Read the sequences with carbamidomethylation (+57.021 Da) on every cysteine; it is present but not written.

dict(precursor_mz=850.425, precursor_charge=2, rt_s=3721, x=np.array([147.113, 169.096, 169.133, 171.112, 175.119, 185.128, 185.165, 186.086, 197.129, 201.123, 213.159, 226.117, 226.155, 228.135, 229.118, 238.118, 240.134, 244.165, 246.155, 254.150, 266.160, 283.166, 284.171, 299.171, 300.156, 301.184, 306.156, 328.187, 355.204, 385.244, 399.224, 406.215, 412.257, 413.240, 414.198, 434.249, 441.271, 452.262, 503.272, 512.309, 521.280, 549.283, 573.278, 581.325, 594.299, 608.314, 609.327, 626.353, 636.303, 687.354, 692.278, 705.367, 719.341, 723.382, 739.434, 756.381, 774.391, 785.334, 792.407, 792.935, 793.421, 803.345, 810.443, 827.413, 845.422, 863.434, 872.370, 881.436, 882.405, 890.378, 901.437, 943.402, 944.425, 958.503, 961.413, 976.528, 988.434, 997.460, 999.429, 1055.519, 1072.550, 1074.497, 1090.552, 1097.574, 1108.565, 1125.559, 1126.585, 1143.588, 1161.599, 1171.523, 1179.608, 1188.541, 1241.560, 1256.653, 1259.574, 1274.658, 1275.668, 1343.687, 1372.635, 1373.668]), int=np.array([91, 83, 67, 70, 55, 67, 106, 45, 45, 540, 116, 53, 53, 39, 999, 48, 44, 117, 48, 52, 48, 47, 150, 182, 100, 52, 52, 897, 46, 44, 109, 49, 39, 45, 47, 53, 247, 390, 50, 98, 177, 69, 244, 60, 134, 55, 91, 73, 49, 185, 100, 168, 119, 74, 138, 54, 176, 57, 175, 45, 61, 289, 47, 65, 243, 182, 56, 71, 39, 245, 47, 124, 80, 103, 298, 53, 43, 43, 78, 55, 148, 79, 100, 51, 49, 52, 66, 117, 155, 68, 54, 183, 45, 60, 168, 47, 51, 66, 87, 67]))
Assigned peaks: 147.113 = y1 +K, 284.171 = y2 +H, 452.262 = y4 +PA, 803.345 = y7 +PSS(ph), 890.378 = y8 +S, 961.413 = y9 +A, 1074.497 = y10 +L, 1188.541 = y11 +N, 1259.574 = y12 +A, 229.118 = b2 +DL, 328.187 = b3 +V, 441.271 = b4 +L, 512.309 = b5 +A, 626.353 = b6 +N, 739.434 = b7 +L, 266.160 = y2-H2O, 434.249 = y4-H2O, 521.280 = y5-H3PO4, 608.314 = y6-H3PO4, 705.367 = y7-H3PO4, 785.334 = y7-H2O, 792.407 = y8-H3PO4, 872.370 = y8-H2O, 863.434 = y9-H3PO4, 943.402 = y9-H2O, 1171.523 = y11-NH3, 1161.599 = y12-H3PO4, 1241.560 = y12-H2O, 609.327 = b6-NH3, 201.123 = a2, 169.096 = internal PA, 185.128 = internal LA, 185.165 = internal LV-CO, 186.086 = internal AN, 213.159 = internal LV, 228.135 = internal NL, 299.171 = internal LAN, 306.156 = internal PAH, 412.257 = internal LANL
Best match: DLVLANLASPSS(ph)PAHK
Est. probability: 0.98
Calculated mass: 1698.8342 Da | Explained intensity: 61% | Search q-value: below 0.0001 | Source protein: Telomeric repeat-binding factor 2 (Terf2, O35144) | Protein's organism: Mus musculus | Neutral mass: 1698.835 Da | Order not fixed by the main ion series: D1-L2, P10-S12, P13-A14

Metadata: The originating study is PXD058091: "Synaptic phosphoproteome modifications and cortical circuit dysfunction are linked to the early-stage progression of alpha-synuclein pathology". Sample species: Mus musculus. Sample details: strain: C57; material: sensorimotor cortex homogenate; treatment: alpha-synuclein preformed fibrils; time: 3 months post-injection; extract: phosphopeptide enrichment (PolyMAC). Digestion of the proteins employed trypsin. Instrument used: Orbitrap Fusion Lumos. Fragmentation used: HCD.